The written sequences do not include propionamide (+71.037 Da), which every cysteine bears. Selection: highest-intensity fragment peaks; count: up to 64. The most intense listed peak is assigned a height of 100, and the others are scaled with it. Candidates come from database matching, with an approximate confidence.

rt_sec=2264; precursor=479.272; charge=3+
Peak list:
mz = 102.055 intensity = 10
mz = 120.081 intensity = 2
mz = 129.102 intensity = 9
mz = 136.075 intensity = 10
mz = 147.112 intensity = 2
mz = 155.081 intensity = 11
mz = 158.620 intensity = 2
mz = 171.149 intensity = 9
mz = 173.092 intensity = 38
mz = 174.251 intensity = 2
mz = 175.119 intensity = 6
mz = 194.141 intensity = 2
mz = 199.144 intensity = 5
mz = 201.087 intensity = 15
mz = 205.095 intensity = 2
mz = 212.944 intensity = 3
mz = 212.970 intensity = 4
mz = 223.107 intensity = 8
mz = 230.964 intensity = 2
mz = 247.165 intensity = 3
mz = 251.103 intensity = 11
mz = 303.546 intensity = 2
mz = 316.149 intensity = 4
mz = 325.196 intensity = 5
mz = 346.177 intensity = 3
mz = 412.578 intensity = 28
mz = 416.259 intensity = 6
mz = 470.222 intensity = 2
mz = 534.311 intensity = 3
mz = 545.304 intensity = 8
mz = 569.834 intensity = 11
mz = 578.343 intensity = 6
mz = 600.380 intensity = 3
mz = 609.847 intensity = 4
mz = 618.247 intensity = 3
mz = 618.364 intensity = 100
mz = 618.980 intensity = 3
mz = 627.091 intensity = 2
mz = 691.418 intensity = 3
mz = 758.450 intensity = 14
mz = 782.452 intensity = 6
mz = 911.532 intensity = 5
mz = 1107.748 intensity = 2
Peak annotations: 175.119 -> y1+, 416.259 -> y3+, 545.304 -> y4+, 911.532 -> y8+, 534.311 -> y9++, 569.834 -> y10++, 618.364 -> y11++, 412.578 -> y11+++, 201.087 -> b2+, 609.847 -> y11-NH3++, 173.092 -> a2+, 325.196 -> internal PAR, 578.343 -> internal PARPVG, 102.055 -> Imm-E
Shortlist:
1) AEPARPVGLEQLR (confident)
Formula: C62H106N20O19; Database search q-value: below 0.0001; From protein: Acireductone dioxygenase (ADI1, Q3ZBL1); Location: 20-32; Taxon: Bos taurus

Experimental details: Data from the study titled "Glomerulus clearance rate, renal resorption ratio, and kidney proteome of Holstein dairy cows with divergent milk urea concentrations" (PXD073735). The sample material stems from Bos taurus. The peptides result from digestion with trypsin. Which instrument? Q Exactive HF.